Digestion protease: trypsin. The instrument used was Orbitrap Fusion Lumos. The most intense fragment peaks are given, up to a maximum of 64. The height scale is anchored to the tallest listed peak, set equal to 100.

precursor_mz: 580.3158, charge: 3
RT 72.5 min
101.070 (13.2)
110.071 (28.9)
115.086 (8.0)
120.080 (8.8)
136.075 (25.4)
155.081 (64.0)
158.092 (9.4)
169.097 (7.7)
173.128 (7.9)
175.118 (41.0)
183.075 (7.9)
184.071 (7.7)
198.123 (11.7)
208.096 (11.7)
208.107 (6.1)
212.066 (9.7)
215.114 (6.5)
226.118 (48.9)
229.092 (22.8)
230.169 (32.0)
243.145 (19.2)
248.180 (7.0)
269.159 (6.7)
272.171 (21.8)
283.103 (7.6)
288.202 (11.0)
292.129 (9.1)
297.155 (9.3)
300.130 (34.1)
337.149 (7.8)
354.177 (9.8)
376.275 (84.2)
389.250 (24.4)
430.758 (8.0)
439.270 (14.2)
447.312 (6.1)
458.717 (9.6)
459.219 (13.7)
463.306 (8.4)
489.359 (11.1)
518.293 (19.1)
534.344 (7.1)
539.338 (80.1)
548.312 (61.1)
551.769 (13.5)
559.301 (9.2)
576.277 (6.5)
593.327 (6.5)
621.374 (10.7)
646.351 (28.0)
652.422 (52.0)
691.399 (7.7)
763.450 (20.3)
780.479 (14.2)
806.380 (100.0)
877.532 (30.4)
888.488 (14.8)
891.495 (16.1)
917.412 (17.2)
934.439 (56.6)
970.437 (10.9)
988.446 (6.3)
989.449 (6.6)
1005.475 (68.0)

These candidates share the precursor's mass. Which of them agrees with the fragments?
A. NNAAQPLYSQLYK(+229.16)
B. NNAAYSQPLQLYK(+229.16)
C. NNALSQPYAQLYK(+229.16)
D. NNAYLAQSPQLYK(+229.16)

D fits best.

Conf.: near certain, 99%
Identified fragments:
  101.070 Imm-Q
  136.075 Imm-Y
  212.066 b2-NH3
  229.092 b2
  230.169 cleaved tag
  283.103 b3-NH3
  300.130 b3
  376.275 y1
  430.758 y5-NH3 2+
  439.270 y5 2+
  539.338 y2
  576.277 b5
  652.422 y3
  763.450 y4-NH3
  780.479 y4
  877.532 y5